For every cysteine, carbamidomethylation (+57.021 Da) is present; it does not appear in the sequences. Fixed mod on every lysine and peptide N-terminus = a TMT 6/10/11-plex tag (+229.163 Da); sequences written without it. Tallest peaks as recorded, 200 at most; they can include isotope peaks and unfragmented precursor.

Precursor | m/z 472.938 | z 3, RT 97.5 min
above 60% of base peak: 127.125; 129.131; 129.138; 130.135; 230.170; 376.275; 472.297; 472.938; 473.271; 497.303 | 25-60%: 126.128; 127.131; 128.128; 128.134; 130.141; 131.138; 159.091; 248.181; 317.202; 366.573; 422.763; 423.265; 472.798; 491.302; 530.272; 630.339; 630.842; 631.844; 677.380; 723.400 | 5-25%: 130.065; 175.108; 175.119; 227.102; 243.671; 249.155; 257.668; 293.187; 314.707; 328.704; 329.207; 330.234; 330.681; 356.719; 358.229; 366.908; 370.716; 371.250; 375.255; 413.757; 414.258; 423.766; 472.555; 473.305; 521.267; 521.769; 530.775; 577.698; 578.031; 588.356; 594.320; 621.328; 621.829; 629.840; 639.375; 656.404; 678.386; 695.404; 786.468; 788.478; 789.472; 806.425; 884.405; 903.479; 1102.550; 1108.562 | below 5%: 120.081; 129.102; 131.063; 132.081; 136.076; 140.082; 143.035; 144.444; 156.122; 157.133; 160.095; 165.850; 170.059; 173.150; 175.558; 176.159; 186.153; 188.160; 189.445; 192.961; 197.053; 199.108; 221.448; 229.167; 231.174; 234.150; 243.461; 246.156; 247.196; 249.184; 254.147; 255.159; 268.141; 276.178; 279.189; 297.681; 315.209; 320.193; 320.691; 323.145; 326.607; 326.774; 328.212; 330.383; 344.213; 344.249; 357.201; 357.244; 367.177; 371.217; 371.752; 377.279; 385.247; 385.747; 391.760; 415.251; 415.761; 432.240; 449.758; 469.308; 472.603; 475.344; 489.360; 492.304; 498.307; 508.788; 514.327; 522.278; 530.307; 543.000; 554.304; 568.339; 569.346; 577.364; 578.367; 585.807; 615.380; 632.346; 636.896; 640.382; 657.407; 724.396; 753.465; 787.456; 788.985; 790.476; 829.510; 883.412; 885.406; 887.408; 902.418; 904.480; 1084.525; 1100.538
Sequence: QRPEWDK
Match probability: 0.99
Could also be: -
PTMs: only the fixed ones
Elemental formula: C58[13C]8H103N15[15N]2O17
Calculated monoisotopic mass: 1415.7927 Da
Source protein: Acyl-coenzyme A thioesterase 11 (ACOT11, Q8WXI4)
Taxon: Homo sapiens
Observed mass: 1415.792 Da
Order taken from the database: none
Matched peaks: 127.13: tag reporter, 472.94: prec+++, 230.17: cleaved tag, 129.14: tag reporter, 473.27: prec+++ isotope, 129.13: tag reporter, 130.14: tag reporter, 376.28: y1, 497.30: b2-NH3, 491.30: y2, 127.13: tag reporter, 130.14: tag reporter, 126.13: tag reporter, 128.13: tag reporter, 159.09: imm. W, 131.14: tag reporter, 723.40: b4-NH3, 128.13: tag reporter, 677.38: y3, 358.23: b1, 370.72: b4++, 521.27: b6++, 257.67: b2++, 903.48: y5, 521.77: b6++ isotope, 806.43: y4, 678.39: y3 isotope, 249.16: b2-NH3++, 330.23: a1, 330.68: y3-NH3++, 498.31: b2-NH3 isotope, 492.30: y2 isotope, 377.28: y1 isotope, 297.68: b3-NH3++, 371.22: b4++ isotope, 904.48: y5 isotope, 231.17: cleaved tag isotope, 724.40: b4-NH3 isotope, 246.16: y2++, 514.33: b2, 160.10: imm. W isotope

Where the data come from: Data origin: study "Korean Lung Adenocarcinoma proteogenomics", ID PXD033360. organism=Homo sapiens. The sample: material: lung tissue; clinical group: never-smoker lung adenocarcinoma without EGFR or ALK alteration; extract: tryptic peptides, high-pH reversed-phase fraction, global proteome; fraction: 12. The peptides result from digestion with trypsin. Peptides were fragmented with HCD and the spectra were recorded on Q Exactive.